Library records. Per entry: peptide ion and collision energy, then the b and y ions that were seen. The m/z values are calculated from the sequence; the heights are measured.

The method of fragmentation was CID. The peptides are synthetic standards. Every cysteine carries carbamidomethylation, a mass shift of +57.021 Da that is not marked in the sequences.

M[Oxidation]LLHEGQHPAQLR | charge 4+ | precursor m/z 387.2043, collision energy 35
962.451 <1>(b8) 906.490 <1>(y8) 849.469 <1>(y7)
825.392 <1>(b7) 721.410 <1>(y6) 697.334 <1>(b6)
686.346 <1>(b12++) 643.342 <1>(y11++) 640.312 <1>(b5)
629.803 <1>(b11++) 586.800 <1>(y10++) 584.352 <4>(y5)
530.256 <1>(b9++) 518.270 <12>(y9++) 511.270 <2>(b4)
487.299 <3>(y4) 481.729 <17>(b8++) 466.925 <24>(y12+++)
453.749 <6>(y8++) 429.230 <100>(y11+++) 425.238 <1>(y7++)
420.205 <1>(b11+++) 416.262 <8>(y3) 413.200 <1>(b7++)
391.535 <3>(y10+++) 377.519 <3>(b10+++) 374.211 <2>(b3)
361.209 <2>(y6++) 349.171 <2>(b6++) 345.849 <2>(y9+++)
292.679 <67>(y5++) 288.203 <4>(y2) 261.127 <3>(b2)
256.138 <3>(b4++) 244.153 <1>(y4++) 241.142 <1>(y6+++)
208.634 <1>(y3++) 175.119 <2>(y1) 144.605 <1>(y2++)

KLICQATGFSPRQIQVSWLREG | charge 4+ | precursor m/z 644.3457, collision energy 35
1487.779 <1>(b13) 1468.802 <1>(y12) 1223.637 <1>(y21++)
1203.619 <1>(b11) 1185.647 <1>(b20++) 1110.553 <1>(y19++)
1107.596 <2>(b19++) 1106.566 <3>(b10) 1087.589 <1>(y9)
1051.054 <5>(b18++) 1030.537 <3>(y18++) 1019.534 <3>(b9)
974.505 <4>(y8) 966.508 <4>(y17++) 958.015 <23>(b17++)
914.499 <45>(b16++) 880.466 <25>(y15++) 872.466 <25>(b8)
864.964 <100>(b15++) 851.955 <30>(y14++) 846.447 <56>(y7)
833.781 <14>(b21+++) 815.444 <66>(b7) 800.935 <43>(b14++)
778.421 <28>(y13++) 778.399 <28>(y20+++) 747.378 <57>(y6)
744.393 <19>(b13++) 740.704 <4>(y19+++) 734.905 <39>(y12++)
714.397 <6>(b6) 687.361 <6>(y18+++) 686.378 <8>(y11++)
680.364 <5>(b12++) 660.346 <46>(y5) 639.012 <4>(b17+++)
620.995 <19>(y16+++) 608.328 <16>(y10++) 602.313 <17>(b11++)
587.313 <18>(y15+++) 576.979 <39>(b15+++) 568.306 <20>(y14+++)
553.787 <21>(b10++) 544.298 <14>(y9++) 534.292 <15>(b14+++)
519.283 <9>(y13+++) 515.301 <17>(b4) 510.271 <15>(b9++)
496.598 <8>(b13+++) 490.272 <11>(y12+++) 487.756 <8>(y8++)
474.267 <51>(y4) 457.921 <5>(y11+++) 436.737 <6>(b8++)
423.727 <11>(y7++) 408.226 <10>(b7++) 374.193 <11>(y6++)
361.183 <16>(y3) 357.702 <4>(b6++) 355.270 <10>(b3)
330.677 <8>(y5++) 322.183 <4>(b5++) 258.154 <1>(b4++)
242.186 <5>(b2) 205.082 <3>(y2)

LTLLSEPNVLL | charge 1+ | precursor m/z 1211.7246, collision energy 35
1098.641 <4>(y10) 1080.630 <74>(b10) 997.593 <13>(y9)
967.546 <82>(b9) 884.509 <11>(y8) 868.477 <5>(b8)
771.425 <13>(y7) 754.435 <2>(b7) 684.393 <8>(y6)
657.382 <11>(b6) 555.350 <100>(y5) 528.339 <1>(b5)
458.297 <1>(y4) 441.307 <1>(b4) 344.254 <1>(y3)

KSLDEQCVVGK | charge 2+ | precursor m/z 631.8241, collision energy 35
1134.546 <100>(y10) 1116.535 <24>(b10) 1059.514 <70>(b9)
1047.514 <28>(y9) 960.445 <38>(b8) 934.430 <32>(y8)
861.377 <10>(b7) 819.403 <62>(y7) 701.346 <6>(b6)
690.360 <18>(y6) 573.288 <8>(b5) 567.777 <4>(y10++)
562.302 <19>(y5) 558.771 <3>(b10++) 530.261 <1>(b9++)
524.261 <1>(y9++) 480.726 <2>(b8++) 467.719 <2>(y8++)
444.245 <37>(b4) 431.192 <3>(b7++) 410.205 <1>(y7++)
402.271 <5>(y4) 351.177 <1>(b6++) 329.218 <3>(b3)
303.203 <31>(y3) 287.148 <1>(b5++) 216.134 <3>(b2)
204.134 <26>(y2)

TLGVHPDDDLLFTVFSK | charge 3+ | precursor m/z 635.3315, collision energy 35
1396.699 <1>(y12) 1323.658 <1>(b12) 1184.620 <1>(y10)
1176.589 <9>(b11) 1069.593 <1>(y9) 1063.505 <22>(b10)
954.566 <1>(y8) 950.421 <5>(b9) 879.441 <5>(b16++)
845.428 <100>(y15++) 841.482 <15>(y7) 835.925 <3>(b15++)
767.383 <2>(y13++) 762.391 <5>(b14++) 728.398 <74>(y6)
720.367 <1>(b7) 712.856 <8>(b13++) 698.853 <3>(y12++)
662.333 <10>(b12++) 650.327 <1>(y11++) 588.798 <54>(b11++)
581.329 <33>(y5) 535.300 <2>(y9++) 532.256 <20>(b10++)
508.288 <3>(b5) 480.282 <12>(y4) 477.787 <2>(y8++)
475.714 <3>(b9++) 421.245 <13>(y7++) 418.201 <2>(b8++)
381.213 <8>(y3) 371.229 <1>(b4) 364.703 <11>(y6++)
360.687 <2>(b7++) 303.174 <1>(b6++) 291.168 <1>(y5++)
272.160 <1>(b3) 234.145 <2>(y2) 215.139 <5>(b2)

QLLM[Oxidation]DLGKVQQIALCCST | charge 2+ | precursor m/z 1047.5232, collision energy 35
1852.897 <1>(y16) 1739.812 <3>(y15) 1727.918 <12>(b15)
1592.777 <8>(y14) 1567.888 <59>(b14) 1477.750 <21>(y13)
1454.804 <43>(b13) 1383.766 <100>(b12) 1364.666 <32>(y12)
1307.645 <13>(y11) 1270.682 <27>(b11) 1179.550 <16>(y10)
1142.624 <24>(b10) 1080.481 <27>(y9) 1014.565 <42>(b9)
987.994 <13>(b17++) 983.494 <18>(y17++) 952.423 <38>(y8)
944.478 <14>(b16++) 926.952 <12>(y16++) 915.497 <13>(b8)
870.410 <3>(y15++) 864.463 <18>(b15++) 824.364 <32>(y7)
787.402 <10>(b7) 784.447 <16>(b14++) 739.379 <2>(y13++)
730.380 <11>(b6) 727.905 <4>(b13++) 711.280 <72>(y6)
692.387 <4>(b12++) 654.326 <11>(y11++) 640.243 <34>(y5)
617.296 <6>(b5) 527.159 <59>(y4) 507.786 <1>(b9++)
502.269 <4>(b4) 367.128 <15>(y3) 355.234 <1>(b3)

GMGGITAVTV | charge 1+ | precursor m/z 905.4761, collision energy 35
848.455 <1>(y9) 788.397 <70>(b9) 717.414 <6>(y8)
687.349 <100>(b8) 660.393 <3>(y7) 603.371 <1>(y6)
588.281 <23>(b7) 517.244 <7>(b6) 490.287 <8>(y5)
416.196 <5>(b5) 318.202 <1>(y3)

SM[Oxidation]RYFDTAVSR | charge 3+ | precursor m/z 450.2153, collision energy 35
988.419 <2>(b8) 917.382 <2>(b7) 816.334 <11>(b6)
795.400 <1>(y7) 701.308 <14>(b5) 648.331 <20>(y6)
631.303 <10>(y10++) 587.763 <12>(b10++) 557.786 <18>(y9++)
554.239 <19>(b4) 544.247 <13>(b9++) 533.304 <30>(y5)
494.713 <46>(b8++) 479.735 <4>(y8++) 459.195 <19>(b7++)
432.257 <97>(y4) 408.671 <40>(b6++) 398.203 <15>(y7++)
391.176 <9>(b3) 361.219 <100>(y3) 351.157 <22>(b5++)
324.669 <10>(y6++) 267.156 <12>(y5++) 262.151 <35>(y2)
235.075 <5>(b2) 216.632 <4>(y4++) 196.092 <1>(b3++)
181.113 <2>(y3++) 175.119 <31>(y1) 131.579 <1>(y2++)

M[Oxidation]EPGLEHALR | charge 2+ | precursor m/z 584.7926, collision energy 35
1021.543 <1>(y9) 994.466 <4>(b9) 892.500 <80>(y8)
881.382 <2>(b8) 810.345 <3>(b7) 795.447 <4>(y7)
738.426 <3>(y6) 673.286 <4>(b6) 625.342 <12>(y5)
544.244 <4>(b5) 511.275 <1>(y9++) 496.299 <9>(y4)
446.754 <100>(y8++) 431.159 <1>(b4) 398.227 <1>(y7++)
374.138 <1>(b3) 369.716 <1>(y6++) 359.240 <4>(y3)
313.174 <1>(y5++) 288.203 <3>(y2) 277.085 <10>(b2)
175.119 <2>(y1)